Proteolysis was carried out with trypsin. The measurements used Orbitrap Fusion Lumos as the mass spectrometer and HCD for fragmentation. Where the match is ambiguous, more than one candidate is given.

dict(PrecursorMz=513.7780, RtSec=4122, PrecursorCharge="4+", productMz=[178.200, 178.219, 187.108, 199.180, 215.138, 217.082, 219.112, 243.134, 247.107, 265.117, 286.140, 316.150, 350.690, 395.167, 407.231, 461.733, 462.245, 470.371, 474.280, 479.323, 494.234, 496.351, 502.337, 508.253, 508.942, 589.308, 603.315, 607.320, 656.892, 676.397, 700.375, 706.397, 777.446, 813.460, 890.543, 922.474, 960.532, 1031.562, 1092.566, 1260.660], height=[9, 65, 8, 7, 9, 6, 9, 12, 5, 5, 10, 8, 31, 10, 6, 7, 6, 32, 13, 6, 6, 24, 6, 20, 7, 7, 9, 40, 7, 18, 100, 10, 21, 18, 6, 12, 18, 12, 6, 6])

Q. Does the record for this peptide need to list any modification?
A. Yes, the peptide has a diglycine remnant of ubiquitin on K16.

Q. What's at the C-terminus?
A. Arginine [R].

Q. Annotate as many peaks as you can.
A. 217.082 -> int(TD) | 219.112 -> int(AF) | 286.140 -> int(DVA) | 316.150 -> int(VTD) | 350.690 -> y5(2+) | 395.167 -> b4 | 407.231 -> y6(2+) | 461.733 -> b9(2+) | 474.280 -> y3 | 508.253 -> b5 | 589.308 -> b6-H2O | 603.315 -> y4 | 607.320 -> b6 | 700.375 -> y5 | 706.397 -> b7 | 813.460 -> y6 | 922.474 -> b9 | 960.532 -> y7 | 1031.562 -> y8 | 1092.566 -> b11

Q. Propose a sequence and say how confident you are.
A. EAHGIVVTDVAFLPEK[GG]GR (0.99)